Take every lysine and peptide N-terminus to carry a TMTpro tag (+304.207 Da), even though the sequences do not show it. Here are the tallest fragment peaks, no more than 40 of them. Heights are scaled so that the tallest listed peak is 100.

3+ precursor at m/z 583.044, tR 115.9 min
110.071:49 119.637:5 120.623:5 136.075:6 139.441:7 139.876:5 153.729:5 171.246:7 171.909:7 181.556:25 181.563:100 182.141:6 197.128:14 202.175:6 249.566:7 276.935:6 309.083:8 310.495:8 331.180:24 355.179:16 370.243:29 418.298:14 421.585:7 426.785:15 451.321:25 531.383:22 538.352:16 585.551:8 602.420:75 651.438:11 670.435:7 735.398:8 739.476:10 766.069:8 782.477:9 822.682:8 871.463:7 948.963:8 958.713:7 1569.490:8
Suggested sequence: LLAHLLMLSK
How sure: very high
Next best: none in contention
Modified residues: only the fixed ones
Formula: C69[13C]14H145N15[15N]4O18S
Monoisotopic mass: 1746.1087 Da
From protein: Isoform T1 of Sestrin-1 (SESN1, Q9Y6P5-2)
Protein's organism: Homo sapiens
Observed mass: 1746.110 Da
Annotated peaks: [(602.420, "b3"), (110.071, "imm. H"), (370.243, "b4++"), (451.321, "y1"), (531.383, "b2"), (538.352, "y2"), (426.785, "b5++"), (418.298, "b1"), (651.438, "y3"), (739.476, "b4"), (782.477, "y4")]

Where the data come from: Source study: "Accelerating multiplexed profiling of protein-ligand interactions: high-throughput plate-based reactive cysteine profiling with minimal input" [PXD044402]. Sample origin: Homo sapiens. Sample details: strain: HEK293T; material: cell lysate; extract: DBIA-labelled cysteine peptides, streptavidin enrichment. Proteolysis: trypsin. Spectra were acquired by HCD fragmentation; the instrument was Orbitrap Eclipse.